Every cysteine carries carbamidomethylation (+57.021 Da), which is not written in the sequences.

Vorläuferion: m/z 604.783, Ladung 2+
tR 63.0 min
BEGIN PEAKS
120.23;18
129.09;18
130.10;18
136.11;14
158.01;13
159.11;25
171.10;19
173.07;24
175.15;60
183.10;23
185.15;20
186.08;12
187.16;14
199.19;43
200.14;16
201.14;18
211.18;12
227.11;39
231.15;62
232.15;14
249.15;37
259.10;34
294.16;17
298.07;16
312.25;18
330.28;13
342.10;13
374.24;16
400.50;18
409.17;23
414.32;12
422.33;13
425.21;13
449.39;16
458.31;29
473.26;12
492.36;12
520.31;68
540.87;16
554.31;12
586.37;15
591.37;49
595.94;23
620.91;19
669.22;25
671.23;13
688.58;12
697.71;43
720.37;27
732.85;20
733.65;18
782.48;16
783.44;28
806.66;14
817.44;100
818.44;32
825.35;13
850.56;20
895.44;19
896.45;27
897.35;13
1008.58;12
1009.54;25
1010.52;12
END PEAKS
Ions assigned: 175.15 -> y1 +R; 520.31 -> y4 +PFT; 591.37 -> y5 +A; 720.37 -> y6 +E; 817.44 -> y7 +P; 259.10 -> b2-H2O; 374.24 -> b3-H2O; 671.23 -> b6-H2O; 249.15 -> a2; 595.94 -> parent-H2O(2+); 120.23 -> immonium F; 818.44 -> y7 iso1
Rank 1: EFDPEAPFTR (prob. 99%)
Modified residues: none; Matched intensity: 32%; Backbone bonds with an ion: 5 of 9; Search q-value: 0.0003; Taxon: Mycolicibacterium smegmatis; Observed mass: 1207.551 Da; Order not fixed by the main ion series: E1-D3, P7-T9

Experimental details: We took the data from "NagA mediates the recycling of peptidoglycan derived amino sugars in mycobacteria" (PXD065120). Sample origin: Mycolicibacterium smegmatis. Sample conditions: material: whole cells; medium: Middlebrook 7H9; time: mid-exponential phase (OD600 0.8); genotype: wild type. Proteolytic enzyme: trypsin. These spectra were measured on Orbitrap Fusion. Fragment tolerance: 0.5 m/z.